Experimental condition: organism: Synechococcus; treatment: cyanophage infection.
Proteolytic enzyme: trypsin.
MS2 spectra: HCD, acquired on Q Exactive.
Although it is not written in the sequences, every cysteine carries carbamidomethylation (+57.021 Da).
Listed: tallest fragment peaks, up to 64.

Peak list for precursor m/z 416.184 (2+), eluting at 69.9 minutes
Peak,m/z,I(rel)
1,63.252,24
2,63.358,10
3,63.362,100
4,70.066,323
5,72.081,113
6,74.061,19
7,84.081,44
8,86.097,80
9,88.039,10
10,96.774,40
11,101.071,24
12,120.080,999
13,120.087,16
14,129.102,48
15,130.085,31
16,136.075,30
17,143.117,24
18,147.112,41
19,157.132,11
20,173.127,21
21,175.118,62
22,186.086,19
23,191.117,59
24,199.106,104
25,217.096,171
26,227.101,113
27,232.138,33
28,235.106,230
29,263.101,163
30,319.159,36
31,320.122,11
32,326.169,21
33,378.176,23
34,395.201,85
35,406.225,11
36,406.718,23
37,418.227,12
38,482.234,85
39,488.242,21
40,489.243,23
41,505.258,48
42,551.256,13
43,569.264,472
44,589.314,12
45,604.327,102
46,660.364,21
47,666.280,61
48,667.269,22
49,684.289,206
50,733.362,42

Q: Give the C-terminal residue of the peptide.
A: Arginine, i.e. R.

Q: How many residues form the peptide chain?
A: 7 amino acid residues.

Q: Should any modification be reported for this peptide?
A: Negative.

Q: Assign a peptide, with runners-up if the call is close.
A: FDSSYGR
Confidence in the match: confident
Alternatives: n/a

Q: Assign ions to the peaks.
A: {"88.04": "imm(D)", "120.08": "imm(F)", "136.08": "imm(Y)", "175.12": "y1", "232.14": "y2", "235.11": "a2", "263.10": "b2", "378.18": "y3-NH3", "395.20": "y3", "482.23": "y4", "551.26": "y5-H2O", "569.26": "y5", "666.28": "y6-H2O", "667.27": "y6-NH3", "684.29": "y6"}

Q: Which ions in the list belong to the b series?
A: b2.

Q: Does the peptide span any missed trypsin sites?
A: No missed sites.